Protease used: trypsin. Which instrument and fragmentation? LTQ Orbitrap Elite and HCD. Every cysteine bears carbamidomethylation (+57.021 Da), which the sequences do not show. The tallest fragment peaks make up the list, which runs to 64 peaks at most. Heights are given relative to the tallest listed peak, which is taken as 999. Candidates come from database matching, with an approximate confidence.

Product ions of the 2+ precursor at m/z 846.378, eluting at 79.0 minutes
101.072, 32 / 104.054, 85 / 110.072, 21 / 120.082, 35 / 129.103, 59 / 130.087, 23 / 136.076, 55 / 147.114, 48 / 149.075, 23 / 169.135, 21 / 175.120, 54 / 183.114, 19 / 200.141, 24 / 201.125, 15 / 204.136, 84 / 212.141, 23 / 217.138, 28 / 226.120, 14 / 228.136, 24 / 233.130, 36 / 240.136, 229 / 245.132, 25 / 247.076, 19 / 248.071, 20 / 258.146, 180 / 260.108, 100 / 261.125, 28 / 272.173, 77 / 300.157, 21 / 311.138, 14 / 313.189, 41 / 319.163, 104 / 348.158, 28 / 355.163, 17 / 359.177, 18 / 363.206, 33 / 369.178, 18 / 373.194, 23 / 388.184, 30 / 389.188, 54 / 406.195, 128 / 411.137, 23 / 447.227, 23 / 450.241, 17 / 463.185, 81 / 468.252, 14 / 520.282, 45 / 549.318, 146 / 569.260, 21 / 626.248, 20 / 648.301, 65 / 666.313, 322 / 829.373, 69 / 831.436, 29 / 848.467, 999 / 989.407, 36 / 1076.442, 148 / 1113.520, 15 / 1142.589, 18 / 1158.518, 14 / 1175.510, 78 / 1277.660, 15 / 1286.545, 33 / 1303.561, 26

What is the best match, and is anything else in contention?
GSLMQVSCYPYSN(deam)GK
Reliability: 0.99
Not ruled out: none

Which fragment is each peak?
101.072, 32 Imm-Q / 104.054, 85 Imm-M / 110.072, 21 ? / 120.082, 35 ? / 129.103, 59 y1-H2O+ / 130.087, 23 y1-NH3+ / 136.076, 55 Imm-Y / 147.114, 48 y1+ / 149.075, 23 ? / 169.135, 21 ? / 175.120, 54 ? / 183.114, 19 internal SL-H2O / 200.141, 24 internal QV-CO / 201.125, 15 internal SL / 204.136, 84 y2+ / 212.141, 23 ? / 217.138, 28 internal LM-CO / 226.120, 14 ? / 228.136, 24 internal QV / 233.130, 36 internal YP-CO / 240.136, 229 b3-H2O+ / 245.132, 25 internal LM / 247.076, 19 ? / 248.071, 20 internal SC / 258.146, 180 b3+ / 260.108, 100 internal MQ / 261.125, 28 internal YP / 272.173, 77 ? / 300.157, 21 ? / 311.138, 14 ? / 313.189, 41 ? / 319.163, 104 y3+ / 348.158, 28 internal PYS / 355.163, 17 ? / 359.177, 18 internal MQV / 363.206, 33 ? / 369.178, 18 ? / 373.194, 23 internal LMQ / 388.184, 30 y4-H2O+ / 389.188, 54 b4+ / 406.195, 128 y4+ / 411.137, 23 internal SCY / 447.227, 23 ? / 450.241, 17 ? / 463.185, 81 internal PYSN(deam) / 468.252, 14 ? / 520.282, 45 ? / 549.318, 146 ? / 569.260, 21 y5+ / 626.248, 20 ? / 648.301, 65 y6-H2O+ / 666.313, 322 y6+ / 829.373, 69 y7+ / 831.436, 29 ? / 848.467, 999 ? / 989.407, 36 y8+ / 1076.442, 148 y9+ / 1113.520, 15 ? / 1142.589, 18 ? / 1158.518, 14 ? / 1175.510, 78 y10+ / 1277.660, 15 ? / 1286.545, 33 ? / 1303.561, 26 y11+